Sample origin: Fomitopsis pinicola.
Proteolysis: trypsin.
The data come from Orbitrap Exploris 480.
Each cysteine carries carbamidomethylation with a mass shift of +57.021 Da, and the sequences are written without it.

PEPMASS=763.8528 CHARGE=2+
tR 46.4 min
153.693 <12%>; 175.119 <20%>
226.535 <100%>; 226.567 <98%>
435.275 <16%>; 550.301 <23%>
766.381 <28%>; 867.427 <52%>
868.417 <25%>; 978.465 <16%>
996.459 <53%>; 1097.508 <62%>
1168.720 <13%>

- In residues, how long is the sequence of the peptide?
  13 amino acid residues.

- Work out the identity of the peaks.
  - 175.12: y1
- 435.28: y3
- 550.30: y4
- 766.38: y6
- 867.43: y7
- 978.47: y8-H2O
- 996.46: y8
- 1097.51: y9

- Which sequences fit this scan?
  {"VSNETETTDDFLR": "almost certain"}

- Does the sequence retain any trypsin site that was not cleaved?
  Missed sites: 0.

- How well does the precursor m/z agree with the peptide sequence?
  Calculated m/z: 763.8521; error: +0.9 ppm.

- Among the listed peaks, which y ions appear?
  y1, y3, y4, y6, y7, y8 and y9.